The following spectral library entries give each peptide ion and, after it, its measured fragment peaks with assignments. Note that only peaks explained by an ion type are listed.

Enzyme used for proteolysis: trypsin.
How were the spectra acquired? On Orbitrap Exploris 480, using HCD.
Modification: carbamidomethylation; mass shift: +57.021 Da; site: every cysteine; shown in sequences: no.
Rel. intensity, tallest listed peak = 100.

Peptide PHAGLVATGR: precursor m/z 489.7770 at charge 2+
158.093 → 2 y(1)-NH3
175.119 → 4 y(1)
181.109 → 7 internal-HA-CO
207.124 → 17 a(2)
209.103 → 15 internal-HA
215.114 → 1 y(2)-NH3
217.108 → 1 b(2)-H2O
235.119 → 74 b(2)
242.150 → 1 internal-AGL
266.124 → 2 internal-HAG
306.156 → 6 b(3)
316.161 → 2 y(3)-NH3
333.189 → 2 y(3)
363.180 → 1 b(4)
379.210 → 2 internal-HAGL
387.198 → 2 y(4)-NH3
404.223 → 7 y(4)
432.247 → 4 y(9)-H2O++
441.251 → 61 y(9)++
448.265 → 2 a(5)
476.262 → 3 b(5)
480.771 → 4 parent-H2O++
503.294 → 11 y(5)
616.375 → 6 y(6)
673.398 → 48 y(7)
726.418 → 1 y(8)-H2O
727.414 → 1 y(8)-NH3
744.436 → 100 y(8)
881.494 → 9 y(9)
Conf.: confident

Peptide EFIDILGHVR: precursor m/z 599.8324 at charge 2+
120.081 → 37 imm F
175.119 → 49 y(1)
249.123 → 71 a(2)
259.108 → 13 b(2)-H2O
274.189 → 6 y(2)
277.118 → 40 b(2)
342.204 → 18 internal-IDI
372.193 → 12 b(3)-H2O
411.242 → 7 y(3)
455.284 → 11 internal-IDIL
461.777 → 8 y(8)++
468.270 → 46 y(4)
487.216 → 17 b(4)-H2O
505.231 → 9 b(4)
581.353 → 58 y(5)
618.307 → 10 b(5)
694.438 → 37 y(6)
731.388 → 7 b(6)
792.436 → 6 y(7)-NH3
809.464 → 100 y(7)
922.548 → 44 y(8)
Conf.: confident